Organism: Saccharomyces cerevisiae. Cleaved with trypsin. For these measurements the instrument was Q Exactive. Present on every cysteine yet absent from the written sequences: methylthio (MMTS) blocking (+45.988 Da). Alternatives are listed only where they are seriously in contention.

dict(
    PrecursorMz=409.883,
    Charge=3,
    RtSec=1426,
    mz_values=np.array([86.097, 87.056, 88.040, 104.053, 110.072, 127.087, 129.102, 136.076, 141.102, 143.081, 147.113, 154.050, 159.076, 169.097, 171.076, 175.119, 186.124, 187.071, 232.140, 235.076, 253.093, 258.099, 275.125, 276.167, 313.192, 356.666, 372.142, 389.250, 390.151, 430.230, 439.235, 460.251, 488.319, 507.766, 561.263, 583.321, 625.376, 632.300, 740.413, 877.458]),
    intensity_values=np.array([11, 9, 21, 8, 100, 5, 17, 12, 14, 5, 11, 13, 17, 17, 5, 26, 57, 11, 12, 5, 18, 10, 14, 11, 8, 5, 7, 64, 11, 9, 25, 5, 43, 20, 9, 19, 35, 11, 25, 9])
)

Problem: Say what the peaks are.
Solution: 175.119 y1 +R, 276.167 y2 +T, 389.250 y3 +L, 488.319 y4 +V, 625.376 y5 +H, 313.192 y5++, 740.413 y6 +D, 877.458 y7 +H, 439.235 y7++, 507.766 y8++ +H, 430.230 y7-H2O++, 87.056 a1, 186.124 a2, 253.093 HD internal, 275.125 HH internal, 390.151 HHD internal, 86.097 imm L/I, 88.040 imm D, 110.072 imm H

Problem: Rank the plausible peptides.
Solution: {"NVHHDHVLTR": 0.99}